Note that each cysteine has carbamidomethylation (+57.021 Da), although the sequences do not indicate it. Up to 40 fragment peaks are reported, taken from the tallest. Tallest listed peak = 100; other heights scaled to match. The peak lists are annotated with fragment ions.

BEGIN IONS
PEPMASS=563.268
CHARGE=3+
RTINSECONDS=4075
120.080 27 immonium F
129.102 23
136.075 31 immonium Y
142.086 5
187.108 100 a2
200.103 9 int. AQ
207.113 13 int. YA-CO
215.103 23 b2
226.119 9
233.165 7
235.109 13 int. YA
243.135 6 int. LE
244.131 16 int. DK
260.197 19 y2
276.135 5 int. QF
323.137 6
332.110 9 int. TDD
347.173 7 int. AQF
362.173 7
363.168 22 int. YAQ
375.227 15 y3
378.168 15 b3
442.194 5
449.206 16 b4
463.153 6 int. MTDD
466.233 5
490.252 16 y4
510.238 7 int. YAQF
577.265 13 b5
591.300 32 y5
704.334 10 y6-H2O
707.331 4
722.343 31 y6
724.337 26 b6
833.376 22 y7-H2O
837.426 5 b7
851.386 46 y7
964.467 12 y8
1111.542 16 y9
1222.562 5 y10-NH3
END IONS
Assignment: DVYAQFLEMTDDKL [99%]
Elemental formula: C75H114N16O26S
Bonds covered: 11 of 13
Source protein: WD repeat domain phosphoinositide-interacting protein 3 (WDR45B, Q5MNZ6)

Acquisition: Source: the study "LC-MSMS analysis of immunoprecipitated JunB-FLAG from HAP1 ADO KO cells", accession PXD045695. Derived from Homo sapiens. The sample: strain: HAP1; material: cells; genotype: ADO knockout, transfected with JUNB-FLAG plasmid; health: chronic myelogenous leukemia derived cell line; treatment: non-targeting control siRNA; dose: 25 nM siRNA; medium: IMDM; extract: JUNB-FLAG immunoprecipitation (Flag-Trap), Arg-C digest. Recorded with HCD fragmentation (instrument: Orbitrap Eclipse).